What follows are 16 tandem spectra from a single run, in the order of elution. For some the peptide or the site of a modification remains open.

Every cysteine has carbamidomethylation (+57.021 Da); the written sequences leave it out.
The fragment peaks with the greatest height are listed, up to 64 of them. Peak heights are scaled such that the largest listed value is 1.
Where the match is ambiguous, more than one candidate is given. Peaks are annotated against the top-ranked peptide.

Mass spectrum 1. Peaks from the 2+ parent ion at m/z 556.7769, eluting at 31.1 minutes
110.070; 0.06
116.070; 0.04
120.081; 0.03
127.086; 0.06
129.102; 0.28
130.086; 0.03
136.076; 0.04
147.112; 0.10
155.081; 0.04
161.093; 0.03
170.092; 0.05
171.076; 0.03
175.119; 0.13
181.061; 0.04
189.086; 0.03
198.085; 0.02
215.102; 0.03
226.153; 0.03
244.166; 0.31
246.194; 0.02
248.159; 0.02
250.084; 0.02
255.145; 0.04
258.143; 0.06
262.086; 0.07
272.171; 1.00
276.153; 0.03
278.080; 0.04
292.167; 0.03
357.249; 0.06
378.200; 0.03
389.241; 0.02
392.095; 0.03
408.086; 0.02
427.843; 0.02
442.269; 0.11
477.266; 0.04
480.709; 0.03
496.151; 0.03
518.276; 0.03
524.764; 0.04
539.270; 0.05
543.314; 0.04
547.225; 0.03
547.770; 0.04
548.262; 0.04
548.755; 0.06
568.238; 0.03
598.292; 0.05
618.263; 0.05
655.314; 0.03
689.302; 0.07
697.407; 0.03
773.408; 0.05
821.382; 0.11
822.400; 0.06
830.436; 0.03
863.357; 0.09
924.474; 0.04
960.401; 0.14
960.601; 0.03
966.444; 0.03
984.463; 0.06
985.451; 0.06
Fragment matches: no ion series assigned
Likeliest peptide: unidentified
Precursor neutral mass: 1111.539 Da

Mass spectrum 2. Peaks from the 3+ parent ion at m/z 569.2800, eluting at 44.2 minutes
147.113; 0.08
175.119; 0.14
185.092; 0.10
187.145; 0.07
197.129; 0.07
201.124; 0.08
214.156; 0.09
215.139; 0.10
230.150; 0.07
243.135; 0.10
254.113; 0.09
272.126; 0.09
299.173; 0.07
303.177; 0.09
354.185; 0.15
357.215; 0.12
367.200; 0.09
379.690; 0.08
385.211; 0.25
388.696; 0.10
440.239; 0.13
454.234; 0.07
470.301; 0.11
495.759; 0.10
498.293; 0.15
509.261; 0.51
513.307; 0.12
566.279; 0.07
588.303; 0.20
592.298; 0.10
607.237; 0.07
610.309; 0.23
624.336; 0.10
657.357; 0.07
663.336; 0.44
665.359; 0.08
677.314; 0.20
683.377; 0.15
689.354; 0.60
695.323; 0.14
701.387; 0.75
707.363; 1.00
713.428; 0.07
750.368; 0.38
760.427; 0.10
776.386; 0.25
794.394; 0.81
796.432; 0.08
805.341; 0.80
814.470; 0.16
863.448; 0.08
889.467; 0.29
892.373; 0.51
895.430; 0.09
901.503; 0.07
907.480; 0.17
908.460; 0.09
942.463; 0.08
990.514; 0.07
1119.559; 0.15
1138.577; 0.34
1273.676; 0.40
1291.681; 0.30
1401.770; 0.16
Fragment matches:
- 175.119: y1
- 303.177: y2
- 440.239: y3
- 607.237: y4
- 805.341: y6
- 892.373: y7
- 695.323: y12^2
- 588.303: b6
- 701.387: b7
- 814.470: b8
- 901.503: b9
- 509.261: y4-H3PO4
- 610.309: y5-H3PO4
- 707.363: y6-H3PO4
- 354.185: y6-H3PO4^2
- 794.394: y7-H3PO4
- 907.480: y8-H3PO4
- 1291.681: y12-H3PO4
- 750.368: y13-H2O^2
- 299.173: b3-H2O
- 683.377: b7-H2O
- 185.092: int. PS
- 201.124: int. SL
- 230.150: int. TK
- 254.113: int. PSS-H2O
- 272.126: int. PSS
- 385.211: int. PSSL
- 498.293: int. PSSLL
Likeliest peptide: STKPSSLLSPTS(ph)HQR
Assignment confidence: 0.98
Calculated mass: 1704.8196 Da
Precursor neutral mass: 1704.818 Da

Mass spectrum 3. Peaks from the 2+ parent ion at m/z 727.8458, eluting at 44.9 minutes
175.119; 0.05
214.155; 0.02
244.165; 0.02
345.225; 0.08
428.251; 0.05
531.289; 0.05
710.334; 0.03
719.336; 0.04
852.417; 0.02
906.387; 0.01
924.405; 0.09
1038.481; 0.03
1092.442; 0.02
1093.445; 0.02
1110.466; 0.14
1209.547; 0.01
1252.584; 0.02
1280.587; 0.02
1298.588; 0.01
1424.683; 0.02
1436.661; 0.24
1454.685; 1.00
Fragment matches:
- 175.119: y1
- 345.225: y3
- 531.289: y5
- 924.405: b9
- 1110.466: b11
- 1209.547: b12
- 1280.587: b13
- 906.387: b9-H2O
- 1092.442: b11-H2O
- 1093.445: b11-NH3
- 214.155: a2
- 1252.584: a13
- 719.336: p-NH3^2
- 1454.685: p
Likeliest peptide: QLQSGSVSDADVAR with a sodium ion in place of a proton (+21.982 Da); the site is not settled
Assignment confidence: 0.40
Other contenders: another sequence or form, probability 0.60
Precursor neutral mass: 1453.677 Da

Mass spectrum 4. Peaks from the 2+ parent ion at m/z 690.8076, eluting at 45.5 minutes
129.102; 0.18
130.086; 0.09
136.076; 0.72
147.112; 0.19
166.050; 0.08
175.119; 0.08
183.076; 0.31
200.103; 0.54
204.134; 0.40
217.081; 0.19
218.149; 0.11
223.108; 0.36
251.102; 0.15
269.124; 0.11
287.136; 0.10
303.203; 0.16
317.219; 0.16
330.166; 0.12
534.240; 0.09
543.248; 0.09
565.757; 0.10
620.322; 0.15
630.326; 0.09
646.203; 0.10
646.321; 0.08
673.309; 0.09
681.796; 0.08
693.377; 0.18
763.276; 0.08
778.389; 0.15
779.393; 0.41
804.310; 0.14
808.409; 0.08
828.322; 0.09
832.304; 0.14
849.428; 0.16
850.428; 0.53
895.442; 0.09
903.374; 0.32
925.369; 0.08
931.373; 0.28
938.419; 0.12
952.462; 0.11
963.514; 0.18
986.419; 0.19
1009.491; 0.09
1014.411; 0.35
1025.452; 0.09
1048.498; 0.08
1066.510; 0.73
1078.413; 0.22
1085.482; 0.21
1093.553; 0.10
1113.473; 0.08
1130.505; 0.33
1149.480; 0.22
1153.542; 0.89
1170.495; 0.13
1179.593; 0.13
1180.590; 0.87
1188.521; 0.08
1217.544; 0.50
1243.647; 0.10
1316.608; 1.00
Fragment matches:
- 147.112: y1
- 204.134: y2
- 303.203: y3
- 1130.505: y12
- 565.757: y12^2
- 1217.544: y13
- 251.102: b2
- 646.203: b7
- 832.304: b9
- 931.373: b10
- 1078.413: b11
- 129.102: y1-H2O
- 130.086: y1-NH3
- 895.442: y9-CH4SO
- 952.462: y10-CH4SO
- 1009.491: y11-CH4SO
- 1066.510: y12-CH4SO
- 1113.473: y12-NH3
- 1153.542: y13-CH4SO
- 1014.411: b11-CH4SO
- 1170.495: b13-CH4SO
- 223.108: a2
- 804.310: a9
- 903.374: a10
- 681.796: p-H2O^2
- 136.076: Imm-Y
Likeliest peptide: YSGGGSDSVVM(ox)VGK plus a sodium ion in place of a proton (+21.982 Da), site not determined
Assignment confidence: 0.90
Precursor neutral mass: 1379.601 Da

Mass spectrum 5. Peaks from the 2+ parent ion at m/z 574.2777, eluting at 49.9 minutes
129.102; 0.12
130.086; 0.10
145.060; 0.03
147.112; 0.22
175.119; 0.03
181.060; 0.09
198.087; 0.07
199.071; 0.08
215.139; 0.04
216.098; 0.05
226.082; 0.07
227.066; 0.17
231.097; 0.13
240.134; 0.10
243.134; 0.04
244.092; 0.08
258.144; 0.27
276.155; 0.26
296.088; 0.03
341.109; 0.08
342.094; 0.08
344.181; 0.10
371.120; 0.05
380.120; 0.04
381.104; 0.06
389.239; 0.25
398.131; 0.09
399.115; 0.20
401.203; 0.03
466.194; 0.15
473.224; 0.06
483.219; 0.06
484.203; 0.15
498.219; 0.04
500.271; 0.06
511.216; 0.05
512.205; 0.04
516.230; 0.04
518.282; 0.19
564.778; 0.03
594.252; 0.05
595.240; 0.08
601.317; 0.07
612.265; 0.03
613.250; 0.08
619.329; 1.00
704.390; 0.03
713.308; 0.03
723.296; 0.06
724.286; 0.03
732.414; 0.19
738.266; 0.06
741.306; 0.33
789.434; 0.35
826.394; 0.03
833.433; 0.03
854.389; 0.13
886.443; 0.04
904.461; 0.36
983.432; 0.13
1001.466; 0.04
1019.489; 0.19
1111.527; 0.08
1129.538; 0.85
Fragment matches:
- 147.112: y1
- 276.155: y2
- 389.239: y3
- 518.282: y4
- 619.329: y5
- 732.414: y6
- 789.434: y7
- 904.461: y8
- 1019.489: y9
- 244.092: b2
- 129.102: y1-H2O
- 130.086: y1-NH3
- 258.144: y2-H2O
- 500.271: y4-H2O
- 601.317: y5-H2O
- 886.443: y8-H2O
- 226.082: b2-H2O
- 227.066: b2-NH3
- 341.109: b3-H2O
- 342.094: b3-NH3
- 398.131: b4-H2O
- 399.115: b4-NH3
- 511.216: b5-H2O
- 612.265: b6-H2O
- 613.250: b6-NH3
- 741.306: b7-H2O
- 854.389: b8-H2O
- 983.432: b9-H2O
- 216.098: a2
- 215.139: int. IT
- 231.097: int. TE
- 243.134: int. EI
- 344.181: int. ITE
- 401.203: int. GITE
- 473.224: int. TEIE
Likeliest peptide: QDN(deam)GITEIEK
Assignment confidence: 0.99
Calculated mass: 1146.5404 Da
Precursor neutral mass: 1146.541 Da

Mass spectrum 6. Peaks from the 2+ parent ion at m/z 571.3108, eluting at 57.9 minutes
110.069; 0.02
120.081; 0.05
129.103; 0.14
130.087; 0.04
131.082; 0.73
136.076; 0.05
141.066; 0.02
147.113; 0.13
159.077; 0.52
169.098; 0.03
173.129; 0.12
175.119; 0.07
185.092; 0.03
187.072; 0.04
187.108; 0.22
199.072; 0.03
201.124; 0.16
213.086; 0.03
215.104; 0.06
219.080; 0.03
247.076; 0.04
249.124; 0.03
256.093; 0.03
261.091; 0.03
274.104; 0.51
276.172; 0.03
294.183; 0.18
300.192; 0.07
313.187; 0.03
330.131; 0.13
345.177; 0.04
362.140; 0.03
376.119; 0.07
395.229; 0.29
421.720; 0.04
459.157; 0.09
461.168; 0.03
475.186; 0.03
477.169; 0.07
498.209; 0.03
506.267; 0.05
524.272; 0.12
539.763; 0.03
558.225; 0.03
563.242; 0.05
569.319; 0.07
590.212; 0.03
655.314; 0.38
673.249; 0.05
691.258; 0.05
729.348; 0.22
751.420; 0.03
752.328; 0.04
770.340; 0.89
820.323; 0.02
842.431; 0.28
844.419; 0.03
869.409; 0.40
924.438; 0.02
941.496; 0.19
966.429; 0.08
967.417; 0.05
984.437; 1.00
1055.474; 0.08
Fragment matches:
- 175.119: y1
- 569.319: y5
- 729.348: y6
- 842.431: y7
- 421.720: y7^2
- 941.496: y8
- 201.124: b2
- 300.192: b3
- 173.129: a2
Likeliest peptide: SLVLCSHLGR
Assignment confidence: 0.70
Other contenders: another sequence or form, probability 0.30
Precursor neutral mass: 1140.607 Da

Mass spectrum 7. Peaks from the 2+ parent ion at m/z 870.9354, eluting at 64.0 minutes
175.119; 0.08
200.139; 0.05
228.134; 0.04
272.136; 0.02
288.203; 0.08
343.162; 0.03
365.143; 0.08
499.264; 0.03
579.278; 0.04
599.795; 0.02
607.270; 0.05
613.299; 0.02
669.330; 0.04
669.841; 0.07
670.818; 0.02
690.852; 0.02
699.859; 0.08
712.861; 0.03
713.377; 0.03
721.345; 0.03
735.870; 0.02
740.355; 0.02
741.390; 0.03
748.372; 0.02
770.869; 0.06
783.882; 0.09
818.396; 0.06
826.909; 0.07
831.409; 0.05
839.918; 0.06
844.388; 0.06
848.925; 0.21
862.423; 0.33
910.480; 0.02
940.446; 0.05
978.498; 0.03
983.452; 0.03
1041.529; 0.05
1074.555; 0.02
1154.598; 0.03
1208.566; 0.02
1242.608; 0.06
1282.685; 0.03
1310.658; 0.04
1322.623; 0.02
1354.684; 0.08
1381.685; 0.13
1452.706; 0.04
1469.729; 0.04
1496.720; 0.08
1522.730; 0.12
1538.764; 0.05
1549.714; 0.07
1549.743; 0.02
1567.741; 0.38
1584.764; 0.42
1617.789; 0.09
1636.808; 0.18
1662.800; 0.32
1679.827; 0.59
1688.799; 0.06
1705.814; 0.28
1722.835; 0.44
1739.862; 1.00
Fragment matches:
- 175.119: y1
- 978.498: y8
- 228.134: b2
- 365.143: b3
- 607.270: b5
- 613.299: b10^2
- 1452.706: b12
- 783.882: b13^2
- 272.136: y2-NH3
- 499.264: y4-NH3
- 1496.720: y12-NH3
- 748.372: y12-H2O^2
- 1208.566: b10-NH3
- 1549.714: b13-NH3
- 200.139: a2
- 579.278: a5
- 862.423: p-NH3^2
Likeliest peptide: NLDIERPTYTNLNR + a sodium ion in place of a proton (+21.982 Da) (site open)
Assignment confidence: 0.75
Other contenders: another sequence or form, probability 0.25
Precursor neutral mass: 1739.856 Da

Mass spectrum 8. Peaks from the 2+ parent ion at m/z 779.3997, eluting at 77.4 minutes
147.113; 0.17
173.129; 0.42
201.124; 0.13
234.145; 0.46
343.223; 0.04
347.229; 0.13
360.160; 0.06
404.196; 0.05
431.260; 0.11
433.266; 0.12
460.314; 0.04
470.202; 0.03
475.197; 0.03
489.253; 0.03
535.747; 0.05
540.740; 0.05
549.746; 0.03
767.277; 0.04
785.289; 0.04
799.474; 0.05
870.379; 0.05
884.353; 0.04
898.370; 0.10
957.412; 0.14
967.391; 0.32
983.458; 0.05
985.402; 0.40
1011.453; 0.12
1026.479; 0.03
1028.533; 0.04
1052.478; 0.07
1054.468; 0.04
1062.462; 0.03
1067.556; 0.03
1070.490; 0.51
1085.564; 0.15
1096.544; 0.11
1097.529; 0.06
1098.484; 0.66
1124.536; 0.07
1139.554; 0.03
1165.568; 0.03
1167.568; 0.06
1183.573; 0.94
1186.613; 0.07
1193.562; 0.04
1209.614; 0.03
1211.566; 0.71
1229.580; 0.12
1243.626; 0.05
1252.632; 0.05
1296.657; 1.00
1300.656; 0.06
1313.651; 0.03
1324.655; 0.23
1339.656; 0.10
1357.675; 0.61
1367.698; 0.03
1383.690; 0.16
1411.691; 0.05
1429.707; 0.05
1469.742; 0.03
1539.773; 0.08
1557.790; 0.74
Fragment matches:
- 147.113: y1
- 234.145: y2
- 799.474: y8
- 1028.533: y10
- 1085.564: y11
- 1313.651: y13
- 360.160: b3
- 1324.655: b13
- 1411.691: b14
- 1067.556: y11-H2O
- 1296.657: y13-NH3
- 1383.690: a14
- 1557.790: p
Likeliest peptide: MIDIGN(deam)NPVQGIASK
Assignment confidence: 0.65
Other contenders: MIDIGNN(deam)PVQGIASK, probability 0.20; MIDIGN(deam)NPVQGAISK, probability 0.10
Precursor neutral mass: 1556.785 Da

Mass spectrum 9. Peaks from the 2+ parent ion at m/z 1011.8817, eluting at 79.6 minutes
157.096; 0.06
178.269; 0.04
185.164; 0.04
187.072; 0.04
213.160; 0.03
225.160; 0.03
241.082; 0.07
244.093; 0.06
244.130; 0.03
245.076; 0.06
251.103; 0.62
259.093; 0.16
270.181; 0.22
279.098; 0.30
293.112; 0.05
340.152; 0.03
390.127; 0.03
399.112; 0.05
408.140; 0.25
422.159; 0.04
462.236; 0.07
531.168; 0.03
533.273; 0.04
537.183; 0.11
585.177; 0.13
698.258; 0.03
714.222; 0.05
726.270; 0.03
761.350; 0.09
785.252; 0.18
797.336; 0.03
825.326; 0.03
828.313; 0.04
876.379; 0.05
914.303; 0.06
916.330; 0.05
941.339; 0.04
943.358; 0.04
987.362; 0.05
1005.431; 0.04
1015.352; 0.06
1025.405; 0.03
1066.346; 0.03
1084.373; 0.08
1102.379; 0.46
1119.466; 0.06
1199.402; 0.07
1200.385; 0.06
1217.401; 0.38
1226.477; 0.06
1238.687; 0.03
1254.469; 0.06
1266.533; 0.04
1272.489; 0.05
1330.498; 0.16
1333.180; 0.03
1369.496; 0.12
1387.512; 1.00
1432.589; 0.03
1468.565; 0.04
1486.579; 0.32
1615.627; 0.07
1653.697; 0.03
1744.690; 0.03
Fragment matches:
- 399.112: y4
- 585.177: y6
- 714.222: y7
- 785.252: y8
- 914.303: y9
- 1015.352: y10
- 1102.379: y11
- 1217.401: y12
- 1330.498: y13
- 1387.512: y14
- 1486.579: y15
- 1615.627: y16
- 279.098: b2
- 408.140: b3
- 537.183: b4
- 1084.373: y11-H2O
- 1199.402: y12-H2O
- 1369.496: y14-H2O
- 1468.565: y15-H2O
- 390.127: b3-H2O
- 251.103: a2
- 157.096: int. VG
- 187.072: int. EG
- 241.082: int. EE-H2O
- 244.093: int. GEG
- 259.093: int. EE
- 270.181: int. VGL
- 293.112: int. YE
- 422.159: int. YEE
Likeliest peptide: DYEEVGLDSTEAEGEGGED with a sodium ion in place of a proton (+21.982 Da) (unlocalised)
Assignment confidence: 0.90
Precursor neutral mass: 2021.749 Da

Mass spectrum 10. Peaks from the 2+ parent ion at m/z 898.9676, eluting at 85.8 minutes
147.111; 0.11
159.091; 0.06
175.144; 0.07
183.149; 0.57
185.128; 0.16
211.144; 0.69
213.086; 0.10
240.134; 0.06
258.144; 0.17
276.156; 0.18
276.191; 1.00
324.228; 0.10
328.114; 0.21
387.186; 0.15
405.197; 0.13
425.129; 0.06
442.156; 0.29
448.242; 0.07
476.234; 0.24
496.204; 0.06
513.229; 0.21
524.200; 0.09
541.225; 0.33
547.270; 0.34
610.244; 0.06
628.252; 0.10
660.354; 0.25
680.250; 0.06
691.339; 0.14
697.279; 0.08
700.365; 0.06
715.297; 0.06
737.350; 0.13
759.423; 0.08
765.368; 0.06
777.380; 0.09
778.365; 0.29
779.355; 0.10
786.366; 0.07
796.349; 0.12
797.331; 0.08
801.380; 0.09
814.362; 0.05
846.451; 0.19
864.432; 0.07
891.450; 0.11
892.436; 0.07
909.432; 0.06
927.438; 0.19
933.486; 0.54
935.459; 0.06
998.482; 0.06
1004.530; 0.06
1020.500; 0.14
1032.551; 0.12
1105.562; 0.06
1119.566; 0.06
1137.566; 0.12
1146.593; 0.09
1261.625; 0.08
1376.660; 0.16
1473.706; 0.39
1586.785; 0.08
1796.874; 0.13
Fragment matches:
- 147.111: y1
- 276.156: y2
- 405.197: y3
- 476.234: y4
- 547.270: y5
- 660.354: y6
- 759.423: y7
- 846.451: y8
- 933.486: y9
- 1032.551: y10
- 1146.593: y11
- 1261.625: y12
- 1376.660: y13
- 1473.706: y14
- 737.350: y14^2
- 1586.785: y15
- 211.144: b2
- 324.228: b3
- 765.368: b7
- 864.432: b8
- 1137.566: b11
- 258.144: y2-H2O
- 387.186: y3-H2O
- 1020.500: b10-H2O
- 1119.566: b11-H2O
- 183.149: a2
- 185.128: int. IA
- 213.086: int. PD
- 328.114: int. PDD
- 442.156: int. PDDN
- 541.225: int. PDDNV
- 628.252: int. PDDNVS
Likeliest peptide: IPLPDDNVSSVIAAEEK
Assignment confidence: 0.75
Other contenders: another sequence or form, probability 0.25
Precursor neutral mass: 1795.921 Da

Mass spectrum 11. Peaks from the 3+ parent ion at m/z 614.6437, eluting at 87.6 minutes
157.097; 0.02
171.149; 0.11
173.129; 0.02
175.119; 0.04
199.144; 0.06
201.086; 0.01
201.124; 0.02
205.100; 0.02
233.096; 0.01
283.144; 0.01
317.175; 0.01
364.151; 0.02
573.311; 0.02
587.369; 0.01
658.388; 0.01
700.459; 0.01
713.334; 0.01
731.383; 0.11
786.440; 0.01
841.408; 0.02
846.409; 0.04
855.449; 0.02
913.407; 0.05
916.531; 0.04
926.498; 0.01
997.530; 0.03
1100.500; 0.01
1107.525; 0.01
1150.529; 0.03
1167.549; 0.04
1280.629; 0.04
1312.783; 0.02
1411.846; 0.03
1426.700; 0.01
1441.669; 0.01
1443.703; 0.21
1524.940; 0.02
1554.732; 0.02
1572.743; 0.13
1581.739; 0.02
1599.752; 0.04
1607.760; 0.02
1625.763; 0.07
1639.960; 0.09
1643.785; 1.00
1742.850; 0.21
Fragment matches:
- 175.119: y1
- 573.311: y5
- 731.383: y7
- 1167.549: y10
- 1280.629: y11
- 1443.703: y12
- 1572.743: y13
- 1643.785: y14
- 1742.850: y15
- 199.144: b2
- 1150.529: y10-NH3
- 1554.732: y13-H2O
- 1625.763: y14-H2O
- 171.149: a2
- 201.086: int. AE
- 364.151: int. AEY
Likeliest peptide: VVAEYIWIDGTGQNVR plus a sodium ion in place of a proton (+21.982 Da), site not determined
Assignment confidence: 0.90
Precursor neutral mass: 1840.909 Da

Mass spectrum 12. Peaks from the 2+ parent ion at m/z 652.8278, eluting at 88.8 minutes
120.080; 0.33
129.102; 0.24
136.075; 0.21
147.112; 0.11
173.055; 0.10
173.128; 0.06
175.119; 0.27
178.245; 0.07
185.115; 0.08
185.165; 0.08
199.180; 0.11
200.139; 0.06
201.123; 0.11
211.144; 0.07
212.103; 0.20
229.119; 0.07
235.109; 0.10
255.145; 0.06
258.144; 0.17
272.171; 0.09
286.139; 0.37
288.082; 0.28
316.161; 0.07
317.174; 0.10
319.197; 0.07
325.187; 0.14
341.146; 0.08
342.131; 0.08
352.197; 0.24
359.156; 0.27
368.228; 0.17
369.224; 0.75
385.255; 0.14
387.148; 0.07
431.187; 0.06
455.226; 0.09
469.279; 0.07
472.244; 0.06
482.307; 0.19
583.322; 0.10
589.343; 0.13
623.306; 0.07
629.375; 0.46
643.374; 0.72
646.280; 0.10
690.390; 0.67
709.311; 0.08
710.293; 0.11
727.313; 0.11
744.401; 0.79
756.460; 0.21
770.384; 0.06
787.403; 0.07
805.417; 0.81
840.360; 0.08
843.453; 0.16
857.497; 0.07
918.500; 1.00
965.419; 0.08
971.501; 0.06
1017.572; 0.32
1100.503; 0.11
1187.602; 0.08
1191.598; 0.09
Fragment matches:
- 175.119: y1
- 385.255: y3
- 589.343: y5
- 690.390: y6
- 805.417: y7
- 918.500: y8
- 1017.572: y9
- 173.055: b2
- 288.082: b3
- 387.148: b4
- 368.228: y3-NH3
- 787.403: y7-H2O
- 359.156: a4
- 120.080: Imm-F
Likeliest peptide: GN(deam)DVLDTGFPIR
Assignment confidence: 0.98
Calculated mass: 1303.6408 Da
Precursor neutral mass: 1303.641 Da

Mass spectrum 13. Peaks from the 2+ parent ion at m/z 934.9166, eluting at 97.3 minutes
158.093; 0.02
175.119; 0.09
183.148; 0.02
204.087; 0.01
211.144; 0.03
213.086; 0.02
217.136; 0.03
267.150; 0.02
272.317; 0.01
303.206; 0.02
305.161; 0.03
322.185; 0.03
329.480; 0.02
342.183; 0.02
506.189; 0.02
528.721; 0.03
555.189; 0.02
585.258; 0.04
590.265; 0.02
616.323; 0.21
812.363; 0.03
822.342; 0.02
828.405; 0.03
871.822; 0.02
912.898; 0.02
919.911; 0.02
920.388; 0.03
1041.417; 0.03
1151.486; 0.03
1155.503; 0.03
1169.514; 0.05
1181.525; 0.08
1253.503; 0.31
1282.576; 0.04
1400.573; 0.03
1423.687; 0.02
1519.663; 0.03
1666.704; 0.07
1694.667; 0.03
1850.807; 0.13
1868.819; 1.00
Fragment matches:
- 175.119: y1
- 322.185: y2
- 616.323: y4
- 828.405: y6
- 812.363: y14^2
- 555.189: b5
- 1041.417: b10
- 1253.503: b12
- 1400.573: b13
- 158.093: y1-NH3
- 305.161: y2-NH3
- 1868.819: p
Likeliest peptide: MNTGEQASLSPDFFFR and a sodium ion in place of a proton (+21.982 Da), position not fixed by the fragments
Assignment confidence: 0.40
Other contenders: another sequence or form, probability 0.60
Precursor neutral mass: 1867.819 Da

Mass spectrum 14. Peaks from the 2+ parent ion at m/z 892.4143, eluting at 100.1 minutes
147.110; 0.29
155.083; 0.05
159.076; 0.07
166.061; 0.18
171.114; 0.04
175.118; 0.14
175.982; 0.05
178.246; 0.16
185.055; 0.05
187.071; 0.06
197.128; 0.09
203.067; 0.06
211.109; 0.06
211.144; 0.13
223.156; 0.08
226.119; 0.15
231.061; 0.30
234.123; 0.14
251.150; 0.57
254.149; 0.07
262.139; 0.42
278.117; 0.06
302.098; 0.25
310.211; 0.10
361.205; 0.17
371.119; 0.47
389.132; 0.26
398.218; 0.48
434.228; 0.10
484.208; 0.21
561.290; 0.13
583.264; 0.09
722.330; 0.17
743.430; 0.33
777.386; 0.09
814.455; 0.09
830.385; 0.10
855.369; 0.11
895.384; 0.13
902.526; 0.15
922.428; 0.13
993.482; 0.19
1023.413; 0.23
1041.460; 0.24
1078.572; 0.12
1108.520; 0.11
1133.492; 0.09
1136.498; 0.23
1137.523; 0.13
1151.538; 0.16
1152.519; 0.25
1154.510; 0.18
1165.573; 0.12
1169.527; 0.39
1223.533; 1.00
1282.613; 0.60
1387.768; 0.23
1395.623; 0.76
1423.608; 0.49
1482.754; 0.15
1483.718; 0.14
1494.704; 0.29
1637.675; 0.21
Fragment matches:
- 262.139: y2
- 361.205: y3
- 561.290: y5
- 1041.460: y9
- 1169.527: y10
- 1282.613: y11
- 1482.754: y13
- 777.386: y14^2
- 231.061: b2
- 302.098: b3
- 389.132: b4
- 1108.520: b10
- 1223.533: b11
- 1423.608: b13
- 1151.538: y10-H2O
- 1152.519: y10-NH3
- 371.119: b4-H2O
- 484.208: b5-H2O
- 203.067: a2
- 1395.623: a13
- 159.076: int. AS
- 187.071: int. DA
Likeliest peptide: DDASIIQETIDAEVDK with a sodium ion in place of a proton (+21.982 Da); the site is not settled
Assignment confidence: 0.90
Precursor neutral mass: 1782.814 Da

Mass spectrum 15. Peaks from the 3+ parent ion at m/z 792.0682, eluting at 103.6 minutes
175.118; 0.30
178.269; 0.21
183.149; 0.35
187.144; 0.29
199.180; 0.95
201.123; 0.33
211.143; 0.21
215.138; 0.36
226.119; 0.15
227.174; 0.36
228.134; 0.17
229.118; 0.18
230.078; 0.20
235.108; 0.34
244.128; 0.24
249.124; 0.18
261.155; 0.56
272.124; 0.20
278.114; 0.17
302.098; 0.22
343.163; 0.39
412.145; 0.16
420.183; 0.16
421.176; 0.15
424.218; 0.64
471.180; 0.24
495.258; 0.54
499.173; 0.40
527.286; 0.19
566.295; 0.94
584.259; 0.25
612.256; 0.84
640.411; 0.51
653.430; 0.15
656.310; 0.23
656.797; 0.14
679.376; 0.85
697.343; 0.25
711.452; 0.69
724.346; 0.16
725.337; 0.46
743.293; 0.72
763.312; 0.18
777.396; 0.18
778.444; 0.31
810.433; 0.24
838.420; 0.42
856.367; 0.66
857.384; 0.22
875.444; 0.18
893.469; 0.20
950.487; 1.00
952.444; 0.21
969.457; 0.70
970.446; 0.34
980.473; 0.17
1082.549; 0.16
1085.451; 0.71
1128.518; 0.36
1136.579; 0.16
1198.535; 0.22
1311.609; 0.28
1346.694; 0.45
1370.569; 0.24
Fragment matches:
- 261.155: y2
- 424.218: y3
- 495.258: y4
- 566.295: y5
- 679.376: y6
- 778.444: y7
- 893.469: y8
- 950.487: y9
- 227.174: b2
- 725.337: b6
- 838.420: b7
- 969.457: b8
- 1082.549: b9
- 1311.609: b11
- 656.310: b11^2
- 244.128: y2-NH3
- 952.444: b8-NH3
- 199.180: a2
- 697.343: a6
- 272.124: int. GN(deam)V
- 343.163: int. IND
- 420.183: int. AAYN
- 499.173: int. SNCH
Likeliest peptide: LLSNCHLMINDLGN(deam)VIAAYNK
Assignment confidence: 0.90
Calculated mass: 2373.1821 Da
Precursor neutral mass: 2373.183 Da

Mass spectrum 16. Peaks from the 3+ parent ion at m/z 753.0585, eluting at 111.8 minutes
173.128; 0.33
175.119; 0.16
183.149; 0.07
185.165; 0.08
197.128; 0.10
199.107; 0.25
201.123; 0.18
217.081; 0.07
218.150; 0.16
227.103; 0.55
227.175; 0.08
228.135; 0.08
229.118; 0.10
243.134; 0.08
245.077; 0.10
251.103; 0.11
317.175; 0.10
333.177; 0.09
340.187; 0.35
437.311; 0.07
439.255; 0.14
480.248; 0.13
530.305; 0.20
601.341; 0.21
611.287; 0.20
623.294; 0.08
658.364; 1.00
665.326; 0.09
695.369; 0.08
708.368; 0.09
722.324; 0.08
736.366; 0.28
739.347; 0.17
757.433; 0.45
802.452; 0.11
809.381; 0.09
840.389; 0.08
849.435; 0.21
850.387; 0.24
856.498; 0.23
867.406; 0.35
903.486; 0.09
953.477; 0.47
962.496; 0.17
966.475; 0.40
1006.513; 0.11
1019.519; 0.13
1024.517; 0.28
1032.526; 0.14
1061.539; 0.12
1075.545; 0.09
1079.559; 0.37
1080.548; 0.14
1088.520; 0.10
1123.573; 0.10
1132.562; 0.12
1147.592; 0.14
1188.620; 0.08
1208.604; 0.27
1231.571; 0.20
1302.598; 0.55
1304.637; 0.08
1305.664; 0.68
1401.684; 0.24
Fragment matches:
- 175.119: y1
- 530.305: y6
- 601.341: y7
- 658.364: y8
- 757.433: y9
- 856.498: y10
- 840.389: b7
- 953.477: b8
- 1231.571: b10
- 1302.598: b11
- 1401.684: b12
- 251.103: a2
- 228.135: int. VGA
Likeliest peptide: DYPVIDHLYDAVVVGAGGAGLR
Assignment confidence: 0.40
Other contenders: another sequence or form, probability 0.60
Precursor neutral mass: 2256.154 Da

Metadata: Sample conditions: organism: Cuerna striata; material: spermatostyles (pooled from several males); extract: SDS-PAGE gel slice, in-gel tryptic digest; fraction: gel slice 3. The protein sample was treated with trypsin for digestion. Data acquired on Orbitrap Fusion Lumos.